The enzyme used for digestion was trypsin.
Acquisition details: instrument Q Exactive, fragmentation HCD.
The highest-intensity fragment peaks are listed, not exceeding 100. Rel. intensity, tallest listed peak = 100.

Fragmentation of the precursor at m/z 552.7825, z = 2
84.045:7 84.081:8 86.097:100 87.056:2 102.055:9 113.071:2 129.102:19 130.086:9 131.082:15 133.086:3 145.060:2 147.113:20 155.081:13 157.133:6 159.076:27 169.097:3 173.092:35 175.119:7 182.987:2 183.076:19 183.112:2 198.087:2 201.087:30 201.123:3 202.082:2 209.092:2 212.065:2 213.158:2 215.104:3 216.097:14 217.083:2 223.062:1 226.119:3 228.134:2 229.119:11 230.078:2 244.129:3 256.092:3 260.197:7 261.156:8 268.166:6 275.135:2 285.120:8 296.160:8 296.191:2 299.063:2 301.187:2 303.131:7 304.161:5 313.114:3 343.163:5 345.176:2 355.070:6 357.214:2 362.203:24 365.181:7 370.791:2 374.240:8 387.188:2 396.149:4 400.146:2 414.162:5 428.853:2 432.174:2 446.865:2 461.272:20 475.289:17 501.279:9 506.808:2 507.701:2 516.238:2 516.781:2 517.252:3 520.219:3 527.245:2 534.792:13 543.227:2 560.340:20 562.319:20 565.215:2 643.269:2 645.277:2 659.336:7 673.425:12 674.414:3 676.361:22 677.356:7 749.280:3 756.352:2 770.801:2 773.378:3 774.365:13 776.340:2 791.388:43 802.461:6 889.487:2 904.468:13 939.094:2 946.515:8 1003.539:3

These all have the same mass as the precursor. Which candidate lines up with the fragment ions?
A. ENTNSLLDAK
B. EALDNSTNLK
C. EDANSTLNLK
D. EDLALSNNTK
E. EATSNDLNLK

The answer is EALDNSTNLK, option B. Matching the b and y ions to the spectrum gives 1 for A, 9 for B, 3 for C, 3 for D and 5 for E.

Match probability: 99%
Peaks accounted for: imm L/I (86.097); y7 (791.388); a2 (173.092); b2 (201.087); y6 (676.361); y1 (147.113); y5 (562.319); y1-18 (129.102); b2-18 (183.076); y4 (475.289); int TN (216.097); y7-17 (774.365); y8 (904.468); int LD (229.119); a1 (102.055); y1-17 (130.086); int NST-18 (285.120); imm K-17 (84.081); b3-18 (296.160); y3 (374.240); imm E-18 (84.045); int NST (303.131); y2 (260.197); y6-17 (659.336); int LDN (343.163); int LD-28 (201.123); y7-18 (773.378); y7-18^2 (387.188); int NL (228.134); int TN-18 (198.087); int DN (230.078); y3-17 (357.214); imm N (87.056); int NS (202.082)